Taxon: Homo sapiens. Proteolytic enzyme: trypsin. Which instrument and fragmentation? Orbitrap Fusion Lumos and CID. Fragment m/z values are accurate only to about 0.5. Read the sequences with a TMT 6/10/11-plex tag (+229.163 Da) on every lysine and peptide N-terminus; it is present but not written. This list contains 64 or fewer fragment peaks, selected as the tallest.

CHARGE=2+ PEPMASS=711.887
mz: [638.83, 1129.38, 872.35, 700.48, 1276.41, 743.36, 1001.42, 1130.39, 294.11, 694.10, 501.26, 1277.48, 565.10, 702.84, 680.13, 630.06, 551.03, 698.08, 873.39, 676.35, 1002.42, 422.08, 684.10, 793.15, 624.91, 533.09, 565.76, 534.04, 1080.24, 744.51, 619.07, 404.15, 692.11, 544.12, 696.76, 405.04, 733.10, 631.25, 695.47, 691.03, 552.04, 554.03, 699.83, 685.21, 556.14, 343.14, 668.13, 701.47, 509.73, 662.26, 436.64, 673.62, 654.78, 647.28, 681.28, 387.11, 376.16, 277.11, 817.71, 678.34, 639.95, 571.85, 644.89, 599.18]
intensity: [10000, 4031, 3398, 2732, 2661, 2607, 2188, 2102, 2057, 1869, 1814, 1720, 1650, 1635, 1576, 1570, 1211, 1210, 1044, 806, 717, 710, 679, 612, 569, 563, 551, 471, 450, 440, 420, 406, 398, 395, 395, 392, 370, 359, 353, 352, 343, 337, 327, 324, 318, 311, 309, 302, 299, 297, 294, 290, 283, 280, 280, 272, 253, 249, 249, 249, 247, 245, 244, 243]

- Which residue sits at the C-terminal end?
  Q, glutamine.

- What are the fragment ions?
  294.11 y(2) +FQ; 422.08 y(3) +Q; 551.03 y(4) +E; 680.13 y(5) +E; 793.15 y(6) +L; 1080.24 y(9) +SSL; 343.14 b(1) +I; 630.06 b(4) +SSL; 743.36 b(5) +L; 872.35 b(6) +E; 1001.42 b(7) +E; 1129.38 b(8) +Q; 1276.41 b(9) +F; 533.09 y(4)-H2O; 662.26 y(5)-H2O; 702.84 prec-H2O++; 552.04 y(4) iso1; 631.25 b(4) iso1; 681.28 y(5) iso1; 744.51 b(5) iso1; 873.39 b(6) iso1; 1002.42 b(7) iso1; 1130.39 b(8) iso1; 1277.48 b(9) iso1

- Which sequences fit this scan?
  {"ISSLLEEQFQ": "99%"}

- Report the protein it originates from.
  Small ribosomal subunit protein eS8 (RPS8, P62241), residues 158 to 167.